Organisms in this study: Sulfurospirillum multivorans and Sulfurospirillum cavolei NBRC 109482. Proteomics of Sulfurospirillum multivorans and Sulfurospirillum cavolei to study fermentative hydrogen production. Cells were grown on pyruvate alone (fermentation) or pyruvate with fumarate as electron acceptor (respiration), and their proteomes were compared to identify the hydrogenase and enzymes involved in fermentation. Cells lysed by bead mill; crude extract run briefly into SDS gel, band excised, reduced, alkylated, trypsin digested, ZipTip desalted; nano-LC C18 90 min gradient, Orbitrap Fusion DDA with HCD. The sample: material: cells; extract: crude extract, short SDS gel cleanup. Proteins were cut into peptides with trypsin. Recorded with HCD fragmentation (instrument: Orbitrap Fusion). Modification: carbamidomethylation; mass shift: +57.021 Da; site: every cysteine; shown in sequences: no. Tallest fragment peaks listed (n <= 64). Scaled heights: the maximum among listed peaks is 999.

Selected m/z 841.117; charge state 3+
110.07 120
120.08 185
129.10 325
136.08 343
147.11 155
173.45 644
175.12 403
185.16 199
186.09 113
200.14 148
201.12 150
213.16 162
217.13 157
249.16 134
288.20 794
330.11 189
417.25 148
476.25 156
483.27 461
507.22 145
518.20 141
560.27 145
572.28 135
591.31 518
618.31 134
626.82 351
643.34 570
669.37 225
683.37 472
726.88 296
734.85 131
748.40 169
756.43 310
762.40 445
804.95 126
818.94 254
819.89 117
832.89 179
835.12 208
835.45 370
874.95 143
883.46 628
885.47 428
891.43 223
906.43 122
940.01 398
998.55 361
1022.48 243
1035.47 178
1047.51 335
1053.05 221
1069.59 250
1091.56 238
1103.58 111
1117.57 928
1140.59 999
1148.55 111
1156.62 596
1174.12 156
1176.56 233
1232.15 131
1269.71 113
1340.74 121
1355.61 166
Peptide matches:
1) RRPAQVQESEAISAIEIPEEIR (confident)
Modified residues: none
Elemental formula: C107H181N33O37
Share of listed intensity explained: 57%
Bonds covered: 12 of 21
Protein match: Translation initiation factor IF-2 (infB, A0AA86AJJ8)
Location: 287-308
Species: Sulfurospirillum multivorans
Precursor neutral mass: 2520.329 Da
Residues whose order the peaks leave open: R1-E8, S9-E10, P18-E19
Fragment matches:
mz,ion
175.12,y1
288.20,y2
417.25,y3
643.34,y5
756.43,y6
885.47,y7
998.55,y8
1069.59,y9
1156.62,y10
1269.71,y11
1340.74,y12
483.27,b8^2
591.31,b10^2
626.82,b11^2
683.37,b12^2
726.88,b13^2
762.40,b14^2
818.94,b15^2
883.46,b16^2
940.01,b17^2
1053.05,b19^2
1117.57,b20^2
1174.12,b21^2
618.31,b11-NH3^2
874.95,b16-NH3^2
835.12,prec-H2O^3
835.45,prec-NH3^3
201.12,internal IS